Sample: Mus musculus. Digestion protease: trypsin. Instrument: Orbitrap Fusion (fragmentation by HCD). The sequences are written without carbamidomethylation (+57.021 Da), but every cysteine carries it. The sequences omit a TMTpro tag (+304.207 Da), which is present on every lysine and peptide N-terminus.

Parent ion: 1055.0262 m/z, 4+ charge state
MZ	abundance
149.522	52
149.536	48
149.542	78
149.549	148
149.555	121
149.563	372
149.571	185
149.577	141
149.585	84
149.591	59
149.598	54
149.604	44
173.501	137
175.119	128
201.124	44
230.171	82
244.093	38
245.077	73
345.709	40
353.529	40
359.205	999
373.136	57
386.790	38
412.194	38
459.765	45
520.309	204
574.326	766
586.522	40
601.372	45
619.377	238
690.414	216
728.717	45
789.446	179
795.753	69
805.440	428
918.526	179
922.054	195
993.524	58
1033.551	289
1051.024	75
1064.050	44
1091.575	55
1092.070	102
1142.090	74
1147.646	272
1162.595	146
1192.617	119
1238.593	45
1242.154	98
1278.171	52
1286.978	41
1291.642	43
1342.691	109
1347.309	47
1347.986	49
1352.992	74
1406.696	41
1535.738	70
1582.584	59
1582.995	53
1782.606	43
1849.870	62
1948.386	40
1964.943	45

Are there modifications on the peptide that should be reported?
No, nothing to report.

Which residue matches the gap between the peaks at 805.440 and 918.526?
A gap of 113.086 fits leucine or isoleucine (L/I), residue mass 113.084.

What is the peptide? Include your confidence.
GGTVADLDEQDEEAVTTGGKEDEDPSKGDPSR (0.99)

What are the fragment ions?
ion	m/z
y1	175.119
int TV	201.124
int QD	244.093
int DE	245.077
y3	359.205
int DEQ	373.136
b3	520.309
y8++	574.326
b4-H2O	601.372
b4	619.377
b5	690.414
int PSKGD	789.446
b6	805.440
b7	918.526
b8	1033.551
y15++	1091.575
y15++ isotope	1092.070
y16++	1142.090
y8	1147.646
b9	1162.595
y17++	1192.617
y18++	1242.154
b29+++	1286.978
b24++	1535.738

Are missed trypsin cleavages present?
The number of missed sites is 2: after K20 and K27.

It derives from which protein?
SWI/SNF complex subunit SMARCC1 (Smarcc1, P97496), residues 401 to 432.

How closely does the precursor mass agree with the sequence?
From the calculated m/z, 1055.0251, an error of +1.0 ppm follows.

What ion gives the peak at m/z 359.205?
That peak, m/z 359.205, is y3: the last 3 residues (PSR), charge 1+.